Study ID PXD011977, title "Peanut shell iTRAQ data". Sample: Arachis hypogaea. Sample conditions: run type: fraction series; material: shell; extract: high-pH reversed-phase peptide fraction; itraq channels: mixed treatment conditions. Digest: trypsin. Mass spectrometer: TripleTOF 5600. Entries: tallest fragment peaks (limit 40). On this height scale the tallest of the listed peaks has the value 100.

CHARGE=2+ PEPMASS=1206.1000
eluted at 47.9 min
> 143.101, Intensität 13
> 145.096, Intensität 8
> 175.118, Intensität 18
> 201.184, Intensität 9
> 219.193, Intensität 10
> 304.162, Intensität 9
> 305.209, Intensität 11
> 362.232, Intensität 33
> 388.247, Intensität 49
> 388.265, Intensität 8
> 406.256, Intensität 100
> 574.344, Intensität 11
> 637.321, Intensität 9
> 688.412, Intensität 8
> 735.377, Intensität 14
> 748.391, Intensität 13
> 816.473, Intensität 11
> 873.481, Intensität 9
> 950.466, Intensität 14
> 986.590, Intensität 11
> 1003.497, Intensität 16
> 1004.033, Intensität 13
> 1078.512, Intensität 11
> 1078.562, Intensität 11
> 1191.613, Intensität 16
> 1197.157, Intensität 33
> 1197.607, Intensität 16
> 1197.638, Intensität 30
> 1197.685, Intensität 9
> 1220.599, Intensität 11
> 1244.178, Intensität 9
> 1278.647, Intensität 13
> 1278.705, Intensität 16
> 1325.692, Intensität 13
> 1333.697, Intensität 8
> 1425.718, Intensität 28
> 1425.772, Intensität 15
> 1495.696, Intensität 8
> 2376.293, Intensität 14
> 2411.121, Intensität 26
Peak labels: y1 at 175.118 | b1 at 406.256 | b3 at 574.344 | y6 at 735.377 | b6 at 873.481 | y8 at 950.466 | y18++ at 1003.497 | y9 at 1078.512 | y10 at 1191.613 | precursor-NH3++ at 1197.607 | y11 at 1278.647 | y12 at 1425.718
Likeliest peptide: (+304.21)-TPANQGIFSIQSQVENAFR [high]
Modifications: an iTRAQ 8-plex tag on the N-terminus | Formula: C99[13C]7H167N30[15N]O33 | Matched intensity: 39% | Backbone bonds with an ion: 10 of 18 | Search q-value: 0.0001 | Precursor neutral mass: 2410.185 Da | Residues the ladder does not order: P2-A3, N4-G6, S12-Q13, V14-F18